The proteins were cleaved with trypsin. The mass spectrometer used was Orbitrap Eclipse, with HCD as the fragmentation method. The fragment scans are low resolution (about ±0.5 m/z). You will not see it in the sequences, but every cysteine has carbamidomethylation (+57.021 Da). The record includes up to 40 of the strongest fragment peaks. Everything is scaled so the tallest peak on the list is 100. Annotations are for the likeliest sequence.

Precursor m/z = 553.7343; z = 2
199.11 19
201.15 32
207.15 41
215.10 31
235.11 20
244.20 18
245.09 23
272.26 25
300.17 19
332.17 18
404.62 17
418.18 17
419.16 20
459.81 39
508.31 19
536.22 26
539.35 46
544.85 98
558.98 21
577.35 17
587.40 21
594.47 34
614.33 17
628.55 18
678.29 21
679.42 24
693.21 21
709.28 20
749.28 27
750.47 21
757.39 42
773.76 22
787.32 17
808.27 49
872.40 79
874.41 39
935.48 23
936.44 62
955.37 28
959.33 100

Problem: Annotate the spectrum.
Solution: 207.15 a_2+; 235.11 b_2+; 332.17 b_3-H2O+; 544.85 p-H2O++; 577.35 y_4-NH3+; 594.47 y_4+; 614.33 b_5+; 757.39 y_5+; 872.40 y_6+; 959.33 y_7+

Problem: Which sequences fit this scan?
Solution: FSDYTCWK
Match confidence: almost certain
Not ruled out: n/a

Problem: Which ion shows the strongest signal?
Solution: Peak m/z 959.33 -> y_7+: the last 7 residues (SDYTCWK), charge 1+.

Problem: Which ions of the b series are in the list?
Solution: b2 and b5.